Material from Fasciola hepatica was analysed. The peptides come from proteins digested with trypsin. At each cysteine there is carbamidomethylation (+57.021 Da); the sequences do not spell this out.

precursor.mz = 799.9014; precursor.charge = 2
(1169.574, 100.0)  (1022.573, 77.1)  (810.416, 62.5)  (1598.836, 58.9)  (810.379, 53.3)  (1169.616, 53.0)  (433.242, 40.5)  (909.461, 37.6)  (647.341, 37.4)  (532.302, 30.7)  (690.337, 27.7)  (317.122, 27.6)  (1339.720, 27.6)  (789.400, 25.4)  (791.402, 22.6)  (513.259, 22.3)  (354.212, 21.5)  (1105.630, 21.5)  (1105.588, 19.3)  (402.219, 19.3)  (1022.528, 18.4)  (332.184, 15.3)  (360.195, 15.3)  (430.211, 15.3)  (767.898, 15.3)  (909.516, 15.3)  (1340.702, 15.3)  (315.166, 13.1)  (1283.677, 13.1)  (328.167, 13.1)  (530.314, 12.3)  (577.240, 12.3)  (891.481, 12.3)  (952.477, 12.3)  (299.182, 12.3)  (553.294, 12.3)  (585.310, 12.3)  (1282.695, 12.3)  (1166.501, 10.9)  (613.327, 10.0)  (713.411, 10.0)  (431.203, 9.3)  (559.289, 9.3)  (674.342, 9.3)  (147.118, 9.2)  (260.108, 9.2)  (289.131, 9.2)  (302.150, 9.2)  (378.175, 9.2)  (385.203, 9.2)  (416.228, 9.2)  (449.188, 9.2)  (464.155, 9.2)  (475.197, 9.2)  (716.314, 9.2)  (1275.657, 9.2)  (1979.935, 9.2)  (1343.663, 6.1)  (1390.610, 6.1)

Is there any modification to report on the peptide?
Yes, the peptide is modified: oxidation on M6.

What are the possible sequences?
{"GAMGIM(+15.99)LVYDVTNAK": "firm, 99%"}

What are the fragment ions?
ion	m/z
y4	433.242
y5	532.302
y6	647.341
y8	909.461
y10	1169.574
y11	1282.695
b3	260.108
b4	317.122
b5	430.211
b6	577.240
b7	690.337
b8	789.400
b9	952.477
y3-NH3	315.166
y10-CH4SO	1105.588
a4	289.131
a5	402.219
precursor-CH4SO²⁺	767.898
precursor-NH3²⁺	791.402
internal-M(+15.99)LV	360.195
internal-MGIM(+15.99)	449.188